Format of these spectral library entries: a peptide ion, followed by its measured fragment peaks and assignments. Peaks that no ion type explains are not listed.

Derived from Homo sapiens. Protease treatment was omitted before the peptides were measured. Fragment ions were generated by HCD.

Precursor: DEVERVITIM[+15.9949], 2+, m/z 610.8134
  166.054 9999 = y1
  215.141 1133 = y2-CH4SO
  217.083 2457 = a2
  245.078 2337 = b2
  279.139 1215 = y2
  574.330 1218 = y5-H2O
  629.291 1210 = b5
  728.365 1342 = b6
  841.443 3370 = b7
  877.486 1416 = y7
  924.486 2063 = b8-H2O
  942.488 3543 = b8
  976.546 886 = y8
  1027.586 2750 = a9
  1055.582 3413 = b9
Match probability: 99%

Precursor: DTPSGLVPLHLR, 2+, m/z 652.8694
  110.072 487 = imm. H
  157.096 509 = int PS-CO
  175.119 869 = y1
  185.092 790 = int PS
  189.087 1344 = a2
  217.082 735 = b2
  224.103 459 = int PSG-H2O
  242.115 917 = int PSG
  355.196 1952 = int PSGL
  425.267 472 = y3
  454.269 1888 = int PSGLV
  544.831 4372 = y10²⁺
  553.261 684 = b6-H2O
  635.400 9999 = y5
  734.467 3403 = y6
  847.547 921 = y7
  904.564 2353 = y8
  991.598 3398 = y9
  1088.658 2922 = y10
Match probability: 99%

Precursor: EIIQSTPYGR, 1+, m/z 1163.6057
  112.087 730 = imm. R-NH3
  175.119 2978 = y1
  215.138 862 = a2
  232.140 625 = y2
  243.134 2567 = b2
  318.145 648 = int PYG
  355.234 569 = int IIQ
  356.219 1071 = b3
  484.279 852 = b4
  492.256 4309 = y4
  553.298 1241 = b5-H2O
  571.313 583 = b5
  576.277 999 = y5-NH3
  593.306 1148 = y5
  654.344 1159 = b6-H2O
  680.340 853 = y6
  808.384 719 = y7
  921.468 785 = y8
  1034.563 2788 = y9
  1145.593 9999 = precursor-H2O
  1146.569 2417 = precursor-NH3
Match probability: 99%

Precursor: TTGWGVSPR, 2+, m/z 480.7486
  159.092 1940 = imm. W
  175.107 4387 = a2
  175.120 455 = y1
  185.092 1117 = b2-H2O
  203.103 2153 = b2
  242.113 980 = b3-H2O
  255.145 1688 = y2-NH3
  272.174 1655 = y2
  342.175 593 = y3-NH3
  342.678 683 = y6-NH3²⁺
  359.204 1755 = y3
  458.272 1112 = y4
  515.295 7812 = y5
  701.373 2505 = y6
  758.395 9999 = y7
  859.444 567 = y8
Match probability: 99%

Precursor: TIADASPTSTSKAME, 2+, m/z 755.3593
  148.061 407 = y1
  159.076 276 = int AS
  187.071 512 = int AD
  187.144 9999 = a2
  215.139 4697 = b2
  258.108 668 = int ADA
  274.103 278 = int DAS
  279.102 485 = y2
  286.177 585 = b3
  300.155 373 = int IAD
  345.142 507 = int ADAS
  371.195 238 = int IADA
  383.192 444 = b4-H2O
  401.204 835 = b4
  454.230 467 = b5-H2O
  474.218 419 = int PTSTS
  476.228 648 = y9²⁺
  478.235 777 = y4
  541.263 422 = b6-H2O
  565.264 901 = y5
  602.314 1341 = int PTSTSK
  666.315 527 = y6
  753.348 841 = y7
  854.395 539 = y8
  933.436 538 = y9-H2O
  951.444 6122 = y9
  1020.461 251 = y10-H2O
  1038.474 2773 = y10
  1109.515 870 = y11
  1206.531 257 = y12-H2O
  1224.538 1217 = y12
  1231.613 498 = b13
  1277.572 320 = y13-H2O
  1295.576 3283 = y13
Match probability: 99%